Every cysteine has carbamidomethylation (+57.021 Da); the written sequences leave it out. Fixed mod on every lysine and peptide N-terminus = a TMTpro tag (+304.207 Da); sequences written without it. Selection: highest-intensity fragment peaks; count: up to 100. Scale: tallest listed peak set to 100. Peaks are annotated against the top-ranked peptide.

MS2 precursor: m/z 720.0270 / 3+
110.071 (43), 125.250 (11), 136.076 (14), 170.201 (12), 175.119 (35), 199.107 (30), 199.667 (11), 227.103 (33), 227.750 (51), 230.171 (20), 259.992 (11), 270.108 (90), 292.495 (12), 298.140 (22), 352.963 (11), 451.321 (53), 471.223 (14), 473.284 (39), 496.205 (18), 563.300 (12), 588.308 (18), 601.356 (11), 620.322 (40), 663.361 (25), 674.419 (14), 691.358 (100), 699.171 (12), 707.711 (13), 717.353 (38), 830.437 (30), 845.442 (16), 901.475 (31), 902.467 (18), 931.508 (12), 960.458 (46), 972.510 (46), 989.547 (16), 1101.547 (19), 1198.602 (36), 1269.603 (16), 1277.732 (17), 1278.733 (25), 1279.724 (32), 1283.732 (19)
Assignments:
- 175.119: y(1)
- 473.284: y(4)
- 588.308: y(5)
- 717.353: y(6)
- 830.437: y(7)
- 901.475: y(8)
- 972.510: y(9)
- 1101.547: y(10)
- 1198.602: y(11)
- 563.300: b(2)
- 620.322: b(3)
- 691.358: b(4)
- 960.458: b(7)
- 663.361: a(4)
- 199.107: int. PE-CO
- 227.103: int. PE
- 270.108: int. PGD
- 298.140: int. PEA
- 496.205: int. PGDPE
Ranking:
1) EEGAPGDPEAALEDNLAR - 0.99
Modifications: only the fixed ones | Theoretical neutral mass: 2157.0510 Da | Explained intensity: 59% | Bond coverage: 12 of 17 | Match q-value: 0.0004 | Protein: Mannosyl-oligosaccharide 1,2-alpha-mannosidase IA (MAN1A1, P33908) | Position in protein: 106-123 | Order taken from the database: E1-E2, P5-D7, N15-A17

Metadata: The sample under study is from Homo sapiens. Experimental condition: material: cells. Digestion enzyme: trypsin. Fragmentation | HCD.